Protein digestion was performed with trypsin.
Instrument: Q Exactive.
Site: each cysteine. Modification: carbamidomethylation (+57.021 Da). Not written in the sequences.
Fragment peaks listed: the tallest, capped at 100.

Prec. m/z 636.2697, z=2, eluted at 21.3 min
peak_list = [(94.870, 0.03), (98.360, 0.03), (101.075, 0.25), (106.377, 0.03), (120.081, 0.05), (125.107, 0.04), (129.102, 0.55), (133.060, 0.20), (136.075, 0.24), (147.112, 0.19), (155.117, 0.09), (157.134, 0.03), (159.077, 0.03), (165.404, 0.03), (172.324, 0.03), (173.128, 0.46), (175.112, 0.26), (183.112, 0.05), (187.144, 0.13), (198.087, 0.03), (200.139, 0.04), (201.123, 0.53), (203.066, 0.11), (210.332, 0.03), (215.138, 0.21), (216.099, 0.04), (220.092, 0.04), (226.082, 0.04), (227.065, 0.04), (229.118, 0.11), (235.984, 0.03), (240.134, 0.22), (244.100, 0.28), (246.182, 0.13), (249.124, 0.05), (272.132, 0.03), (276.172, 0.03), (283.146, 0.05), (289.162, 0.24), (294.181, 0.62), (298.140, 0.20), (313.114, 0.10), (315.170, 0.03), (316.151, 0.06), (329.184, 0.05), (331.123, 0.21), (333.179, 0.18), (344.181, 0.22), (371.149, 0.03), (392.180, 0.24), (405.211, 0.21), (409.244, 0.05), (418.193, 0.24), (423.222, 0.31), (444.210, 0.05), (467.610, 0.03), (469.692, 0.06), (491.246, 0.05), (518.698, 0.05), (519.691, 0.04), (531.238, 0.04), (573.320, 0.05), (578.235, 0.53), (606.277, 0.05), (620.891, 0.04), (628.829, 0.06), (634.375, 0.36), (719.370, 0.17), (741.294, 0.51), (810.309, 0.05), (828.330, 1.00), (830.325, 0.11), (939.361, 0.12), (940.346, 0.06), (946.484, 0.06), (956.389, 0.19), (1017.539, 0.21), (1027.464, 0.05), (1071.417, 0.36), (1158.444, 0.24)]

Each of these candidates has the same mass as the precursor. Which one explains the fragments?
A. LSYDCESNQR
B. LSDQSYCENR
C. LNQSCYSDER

B, LSDQSYCENR.

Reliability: very high, 99%
What each peak is: 289.162: y2 | 578.235: y4 | 741.294: y5 | 371.149: y5^2 | 828.330: y6 | 956.389: y7 | 1071.417: y8 | 1158.444: y9 | 201.123: b2 | 316.151: b3 | 444.210: b4 | 531.238: b5 | 272.132: y2-NH3 | 810.309: y6-H2O | 939.361: y7-NH3 | 469.692: y7-H2O^2 | 183.112: b2-H2O | 298.140: b3-H2O | 173.128: a2 | 198.087: internal QS-H2O | 203.066: internal SD | 216.099: internal QS | 313.114: internal SDQ-H2O | 331.123: internal SDQ | 136.075: Imm-Y